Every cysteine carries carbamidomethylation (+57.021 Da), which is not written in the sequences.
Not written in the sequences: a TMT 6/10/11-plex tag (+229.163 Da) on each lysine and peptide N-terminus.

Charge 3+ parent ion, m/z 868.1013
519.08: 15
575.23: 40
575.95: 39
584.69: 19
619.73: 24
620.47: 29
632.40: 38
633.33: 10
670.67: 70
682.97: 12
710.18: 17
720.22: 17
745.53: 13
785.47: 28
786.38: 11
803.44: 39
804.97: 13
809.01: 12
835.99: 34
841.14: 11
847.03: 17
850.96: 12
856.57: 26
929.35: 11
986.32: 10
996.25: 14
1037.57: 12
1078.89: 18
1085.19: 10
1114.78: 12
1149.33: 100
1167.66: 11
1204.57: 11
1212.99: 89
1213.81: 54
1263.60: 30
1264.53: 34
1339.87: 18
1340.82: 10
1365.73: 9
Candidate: IIEEAPATIATPAVFEHM[+15.9949]EQC 90%
Modifications: oxidation on M18
Theoretical neutral mass: 2601.2658 Da
Intensity explained: 39%
Bond coverage: 7 of 20
Protein: Acetyl-CoA carboxylase 1 (ACACA, Q13085)
Neutral mass: 2601.282 Da
Termini: one end was not made by the enzyme
Residues whose order the peaks leave open: I1-A5, P6-I9, P12-V14, F15-E16, H17-Q20
Marked peaks: 619.73 b10++ | 632.40 y10++ | 670.67 b11++ | 682.97 y11++ | 720.22 y5+ | 745.53 b13-H2O++ | 785.47 b5+ | 786.38 b5+ isotope | 996.25 y7+ | 1167.66 b9+ | 1212.99 b20++ | 1263.60 y10+ | 1339.87 b11+ | 1340.82 b11+ isotope

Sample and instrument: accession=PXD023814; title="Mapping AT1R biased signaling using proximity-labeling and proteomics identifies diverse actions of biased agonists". This one is from Homo sapiens. Conditions of this sample: material: cells (streptavidin-enriched proximity-labeled proteins); genotype: doxycycline-inducible AT1R-APEX overexpression; extract: biotin-streptavidin enrichment; method: TMT multiplexed labeling, Orbitrap. Cleaved with trypsin. Fragmentation = CID. Fragment tolerance: 0.5 m/z.